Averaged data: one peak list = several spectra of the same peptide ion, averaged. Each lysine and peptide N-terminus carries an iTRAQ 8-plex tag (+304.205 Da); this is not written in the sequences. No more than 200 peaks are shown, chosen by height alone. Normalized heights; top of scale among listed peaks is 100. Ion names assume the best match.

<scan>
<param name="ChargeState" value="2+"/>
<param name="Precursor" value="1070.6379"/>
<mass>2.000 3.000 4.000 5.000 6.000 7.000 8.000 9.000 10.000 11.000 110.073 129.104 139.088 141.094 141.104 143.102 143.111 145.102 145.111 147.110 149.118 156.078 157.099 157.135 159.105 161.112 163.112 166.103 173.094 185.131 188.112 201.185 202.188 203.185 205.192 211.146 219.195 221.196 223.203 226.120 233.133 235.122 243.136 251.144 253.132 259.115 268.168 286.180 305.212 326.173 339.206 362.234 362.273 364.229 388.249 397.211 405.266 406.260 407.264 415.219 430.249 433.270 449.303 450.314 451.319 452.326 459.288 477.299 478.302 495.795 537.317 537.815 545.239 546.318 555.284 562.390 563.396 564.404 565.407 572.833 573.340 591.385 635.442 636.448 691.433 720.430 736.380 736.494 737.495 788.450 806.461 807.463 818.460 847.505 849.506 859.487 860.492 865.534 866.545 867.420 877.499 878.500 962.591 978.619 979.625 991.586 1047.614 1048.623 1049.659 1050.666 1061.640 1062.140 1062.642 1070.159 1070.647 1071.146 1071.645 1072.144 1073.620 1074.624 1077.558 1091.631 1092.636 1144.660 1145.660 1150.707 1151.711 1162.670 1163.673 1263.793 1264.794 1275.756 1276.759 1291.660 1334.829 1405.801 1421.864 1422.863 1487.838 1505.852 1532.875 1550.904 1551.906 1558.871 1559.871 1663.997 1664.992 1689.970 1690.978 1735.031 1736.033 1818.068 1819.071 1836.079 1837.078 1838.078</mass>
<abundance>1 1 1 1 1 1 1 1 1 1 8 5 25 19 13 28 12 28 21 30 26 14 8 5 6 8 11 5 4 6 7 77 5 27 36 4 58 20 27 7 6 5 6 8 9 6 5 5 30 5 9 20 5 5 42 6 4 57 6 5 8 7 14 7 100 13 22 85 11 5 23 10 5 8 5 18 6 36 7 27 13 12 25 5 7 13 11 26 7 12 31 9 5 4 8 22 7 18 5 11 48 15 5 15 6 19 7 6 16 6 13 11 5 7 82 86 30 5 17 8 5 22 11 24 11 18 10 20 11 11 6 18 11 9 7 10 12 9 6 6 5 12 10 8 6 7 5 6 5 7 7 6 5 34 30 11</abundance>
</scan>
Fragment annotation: TA-CO internal at 145.102; AI-CO internal at 157.135; TA internal at 173.094; AI internal at 185.131; IE internal at 243.136; ALT-H2O internal at 268.168; ALT internal at 286.180; intact tag at 305.212; b1 at 406.260; b1 isotope at 407.264; TALE internal at 415.219; a2 at 449.303; a2 isotope at 450.314; y1 at 451.319; y1 isotope at 452.326; b2-H2O at 459.288; b2 at 477.299; b2 isotope at 478.302; a3 at 562.390; a3 isotope at 563.396; y2 at 564.404; y2 isotope at 565.407; y3 at 635.442; y3 isotope at 636.448; y4 at 736.494; y4 isotope at 737.495; b5-H2O at 788.450; b5 at 806.461; b5 isotope at 807.463; a6 at 849.506; b6-H2O at 859.487; b6-H2O isotope at 860.492; y5 at 865.534; y5 isotope at 866.545; b6 at 877.499; b6 isotope at 878.500; y6 at 978.619; y6 isotope at 979.625; y7 at 1049.659; y7 isotope at 1050.666; p-H2O^2 at 1061.640; p-H2O^2 isotope at 1062.140; p-H2O^2 2nd isotope at 1062.642; p^2 at 1070.647; p^2 isotope at 1071.146; p^2 2nd isotope at 1071.645; p^2 3rd isotope at 1072.144; b8-H2O at 1073.620; b8-H2O isotope at 1074.624; b8 at 1091.631; b8 isotope at 1092.636; b9-H2O at 1144.660; b9-H2O isotope at 1145.660; y8 at 1150.707; y8 isotope at 1151.711; b9 at 1162.670; b9 isotope at 1163.673; y9 at 1263.793; y9 isotope at 1264.794; b10 at 1275.756; b10 isotope at 1276.759; y10 at 1334.829; y11 at 1421.864; y11 isotope at 1422.863; b12-H2O at 1487.838; b12 at 1505.852; y12 at 1550.904; y12 isotope at 1551.906; b13-H2O at 1558.871; b13-H2O isotope at 1559.871; y13 at 1663.997; y13 isotope at 1664.992; b14 at 1689.970; b14 isotope at 1690.978; y14 at 1735.031; y14 isotope at 1736.033
Assignment: TAIESALTALETALK
Est. probability: 0.99
PTMs: only the fixed ones | Formula: C81[13C]14H166N22[15N]2O30 | Monoisotopic mass: 2139.2612 Da | Intensity explained: 57% | Bond coverage: 14 of 14 | Protein match: Chaperone protein DnaK (dnaK, P0A6Y8) | Residues whose order the peaks leave open: none

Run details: The material is from Escherichia coli. Which fragmentation method? HCD.